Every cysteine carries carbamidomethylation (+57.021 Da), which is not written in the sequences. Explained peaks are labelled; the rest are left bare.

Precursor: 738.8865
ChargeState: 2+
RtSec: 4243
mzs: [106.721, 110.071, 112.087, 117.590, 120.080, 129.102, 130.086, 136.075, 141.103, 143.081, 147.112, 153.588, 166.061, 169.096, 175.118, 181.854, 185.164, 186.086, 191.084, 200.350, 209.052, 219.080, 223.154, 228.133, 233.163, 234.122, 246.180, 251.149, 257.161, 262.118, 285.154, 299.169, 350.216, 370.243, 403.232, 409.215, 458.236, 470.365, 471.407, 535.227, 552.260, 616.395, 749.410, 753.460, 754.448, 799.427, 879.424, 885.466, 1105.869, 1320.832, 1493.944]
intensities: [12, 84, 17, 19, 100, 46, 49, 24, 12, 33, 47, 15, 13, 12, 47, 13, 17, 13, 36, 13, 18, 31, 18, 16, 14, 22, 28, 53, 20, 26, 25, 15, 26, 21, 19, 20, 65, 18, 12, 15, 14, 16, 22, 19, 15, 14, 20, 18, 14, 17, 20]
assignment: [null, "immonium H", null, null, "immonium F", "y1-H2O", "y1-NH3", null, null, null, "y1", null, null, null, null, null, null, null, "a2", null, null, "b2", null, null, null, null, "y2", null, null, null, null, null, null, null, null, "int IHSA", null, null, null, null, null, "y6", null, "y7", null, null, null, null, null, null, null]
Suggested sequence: SMFNMIHSALVVK
Confidence in the match: probable, 90%
Lower-ranked matches: none
Precursor mass error: -3.0 ppm; Bonds covered: 5 of 12; From protein: Nucleotidyltransferase family protein (NITMOv2_3330, A0A0K2GFJ0); Species: Nitrospira moscoviensis; Observed mass: 1475.758 Da

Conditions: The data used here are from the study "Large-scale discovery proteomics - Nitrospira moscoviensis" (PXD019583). Organism: Nitrospira moscoviensis. Conditions of this sample: run type: fraction series; strain: M-1; genome: NZ_CP011801.1; material: cells; medium: NOB mineral salts medium with nitrite; setting: membrane bioreactor, steady state; extract: soluble protein fraction, high pH reversed-phase fractionated; fraction: high pH fraction 8. The proteins were cleaved with trypsin. Instrument used: Q Exactive.